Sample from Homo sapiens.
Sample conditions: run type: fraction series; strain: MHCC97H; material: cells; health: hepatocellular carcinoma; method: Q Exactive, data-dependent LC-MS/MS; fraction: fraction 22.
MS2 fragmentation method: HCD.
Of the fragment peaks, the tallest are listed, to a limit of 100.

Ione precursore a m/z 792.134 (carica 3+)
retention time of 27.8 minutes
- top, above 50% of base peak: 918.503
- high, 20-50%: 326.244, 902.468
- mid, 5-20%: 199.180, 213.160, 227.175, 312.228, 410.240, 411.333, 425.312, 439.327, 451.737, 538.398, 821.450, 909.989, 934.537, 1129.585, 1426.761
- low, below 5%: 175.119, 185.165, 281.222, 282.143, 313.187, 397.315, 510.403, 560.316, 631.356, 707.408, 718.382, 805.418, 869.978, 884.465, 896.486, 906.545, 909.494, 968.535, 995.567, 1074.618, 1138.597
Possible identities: {"LIVLVPPSKPTVNIPSSATIGNR at M+1": "90%"}
Chemical formula: C107H185N29O31
Explained intensity: 91%
Stretches of unproven order: S8-K9, P10-V12, N13-I14, T19-N22
Ion assignments:
y1: 175.12
internal IV-CO: 185.17
a2: 199.18
internal IV: 213.16
b2: 227.18
internal PPS: 282.14
internal VLV: 312.23
internal PSK: 313.19
b3: 326.24
internal PPSK: 410.24
a4: 411.33
internal IVLV: 425.31
b4: 439.33
y9++: 451.74
a5: 510.40
b5: 538.40
y5: 560.32
y6: 631.36
y7: 718.38
y8: 805.42
y16++: 821.45
y17++: 869.98
y9-H2O: 884.47
y9: 902.47
y18-H2O++: 909.49
y18-NH3++: 909.99
y18++: 918.50
y11: 1129.59
y14: 1426.76